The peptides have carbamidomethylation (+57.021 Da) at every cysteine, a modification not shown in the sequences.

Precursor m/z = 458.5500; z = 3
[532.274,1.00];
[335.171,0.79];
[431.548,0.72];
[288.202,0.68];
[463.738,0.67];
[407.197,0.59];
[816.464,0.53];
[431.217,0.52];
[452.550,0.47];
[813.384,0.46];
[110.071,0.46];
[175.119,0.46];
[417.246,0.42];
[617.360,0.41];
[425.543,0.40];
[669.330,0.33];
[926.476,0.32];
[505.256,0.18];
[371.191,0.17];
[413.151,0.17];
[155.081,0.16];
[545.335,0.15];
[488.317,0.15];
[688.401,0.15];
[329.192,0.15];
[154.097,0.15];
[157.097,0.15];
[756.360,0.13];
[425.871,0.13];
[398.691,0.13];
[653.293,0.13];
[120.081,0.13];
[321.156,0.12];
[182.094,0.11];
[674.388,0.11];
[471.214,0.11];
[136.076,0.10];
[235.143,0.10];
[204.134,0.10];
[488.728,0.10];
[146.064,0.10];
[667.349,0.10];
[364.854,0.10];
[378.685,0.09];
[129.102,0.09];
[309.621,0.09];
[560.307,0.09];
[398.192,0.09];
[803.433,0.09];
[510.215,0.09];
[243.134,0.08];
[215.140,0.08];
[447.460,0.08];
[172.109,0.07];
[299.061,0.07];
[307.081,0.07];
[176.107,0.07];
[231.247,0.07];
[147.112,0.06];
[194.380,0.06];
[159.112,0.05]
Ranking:
1) QATM[Oxidation]LGSHDELR | good, 90%
Theoretical neutral mass: 1372.6405 Da; Mass error: -9.0 ppm; Matched intensity: 52%; Bonds covered: 8 of 11; Protein: DNA-directed RNA polymerase I subunit RPA1 (POLR1A, O95602); Location: 1683-1694; Neutral mass: 1372.628 Da; Order taken from the database: Q1-M4
Identified fragments: y4 532.274; y5(2+) 335.171; y2 288.202; y8(2+) 463.738; y7(2+) 407.197; parent-H2O(3+) 452.550; y7 813.384; imm H 110.071; y1 175.119; y3 417.246; y5 669.330; y8 926.476; y6 756.360; b2-H2O 182.094; y6(2+) 378.685; y7-H2O(2+) 398.192; int EL 243.134; int EL-CO 215.140; a2 172.109

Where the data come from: Biological source: Homo sapiens. Proteolytic enzyme: trypsin. Fragmented using HCD.